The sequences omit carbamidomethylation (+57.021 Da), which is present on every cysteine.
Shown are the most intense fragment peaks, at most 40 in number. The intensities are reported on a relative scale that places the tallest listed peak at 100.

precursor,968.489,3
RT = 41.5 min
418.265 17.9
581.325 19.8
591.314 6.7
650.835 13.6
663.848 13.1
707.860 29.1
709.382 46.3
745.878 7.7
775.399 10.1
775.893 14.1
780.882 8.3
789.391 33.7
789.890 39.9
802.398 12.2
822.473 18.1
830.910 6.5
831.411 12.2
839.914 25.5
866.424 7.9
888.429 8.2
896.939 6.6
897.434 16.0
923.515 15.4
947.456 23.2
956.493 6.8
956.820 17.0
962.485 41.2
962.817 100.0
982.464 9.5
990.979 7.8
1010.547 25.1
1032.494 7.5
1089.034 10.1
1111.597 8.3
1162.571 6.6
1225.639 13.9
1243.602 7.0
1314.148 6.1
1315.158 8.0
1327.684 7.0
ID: YLTNVLMHSLQNYTNTSTIQYGLTK (99%)
Modified residues: none
Bond coverage: 14 of 24
Precursor neutral mass: 2902.445 Da
Residues the ladder does not order: Y1-L2, T3-V5, L6-L10, G22-K25
Fragment ions: 418.265 (y4), 581.325 (y5), 591.314 (b5), 650.835 (b11²⁺), 663.848 (y12²⁺), 707.860 (b12²⁺), 709.382 (y6), 780.882 (b13-NH3²⁺), 789.391 (b13²⁺), 789.890 (b13²⁺+i), 802.398 (y14²⁺), 822.473 (y7), 830.910 (b14-H2O²⁺), 831.411 (b14-NH3²⁺), 839.914 (b14²⁺), 866.424 (y15²⁺), 888.429 (b15-NH3²⁺), 896.939 (b15²⁺), 923.515 (y8), 947.456 (b16²⁺), 962.485 (precursor-H2O³⁺), 962.817 (precursor-NH3³⁺), 982.464 (b17-NH3²⁺), 990.979 (b17²⁺), 1010.547 (y9), 1032.494 (b18-H2O²⁺), 1089.034 (b19-H2O²⁺), 1111.597 (y10), 1225.639 (y11), 1243.602 (b21²⁺), 1314.148 (y23²⁺)

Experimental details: The sample is from Flavobacterium sp. F52. Recorded for this sample: strain: DSM2064 (UW101); material: whole cells; medium: minimal A medium with glucose. The digest was prepared with trypsin. For these measurements the instrument was Orbitrap Fusion.